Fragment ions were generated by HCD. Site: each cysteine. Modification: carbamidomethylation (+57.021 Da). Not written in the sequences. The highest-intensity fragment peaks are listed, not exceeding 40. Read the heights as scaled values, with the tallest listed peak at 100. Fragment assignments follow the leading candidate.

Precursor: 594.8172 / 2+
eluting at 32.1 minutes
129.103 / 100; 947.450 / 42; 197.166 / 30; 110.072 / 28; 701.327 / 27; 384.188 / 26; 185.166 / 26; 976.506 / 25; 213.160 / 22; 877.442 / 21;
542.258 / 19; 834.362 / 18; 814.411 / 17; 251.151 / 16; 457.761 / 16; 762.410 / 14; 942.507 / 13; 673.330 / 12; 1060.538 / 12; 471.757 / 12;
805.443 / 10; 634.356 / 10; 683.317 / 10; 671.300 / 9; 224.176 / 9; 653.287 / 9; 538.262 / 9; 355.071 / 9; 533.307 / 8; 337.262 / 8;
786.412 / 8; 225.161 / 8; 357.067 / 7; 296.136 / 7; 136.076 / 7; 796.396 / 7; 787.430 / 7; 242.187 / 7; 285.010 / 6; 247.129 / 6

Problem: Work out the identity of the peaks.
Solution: 247.129: y2, 384.188: y3, 542.258: y5, 671.300: y6, 834.362: y7, 947.450: y8, 1060.538: y9, 242.187: b2, 805.443: b7, 942.507: b8, 471.757: b8^2+, 653.287: y6-H2O, 224.176: b2-H2O, 225.161: b2-NH3, 337.262: b3-H2O, 787.430: b7-H2O, 296.136: internal GTH, 110.072: imm. H, 136.076: imm. Y

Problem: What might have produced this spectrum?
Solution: {"KILYEGTHLD": "confident, 99%"}

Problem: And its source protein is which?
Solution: Cytochrome c oxidase assembly protein COX20, mitochondrial (COX20, Q5RI15), residues 98 to 107.

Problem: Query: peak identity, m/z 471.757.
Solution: Identity of m/z 471.757: b8^2+ - the first 8 residues (KILYEGTH), charge 2+.

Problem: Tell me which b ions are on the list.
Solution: b2, b7 and b8.

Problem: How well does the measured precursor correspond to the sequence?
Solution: theoretical_mz=594.8166; error=+1.0 ppm.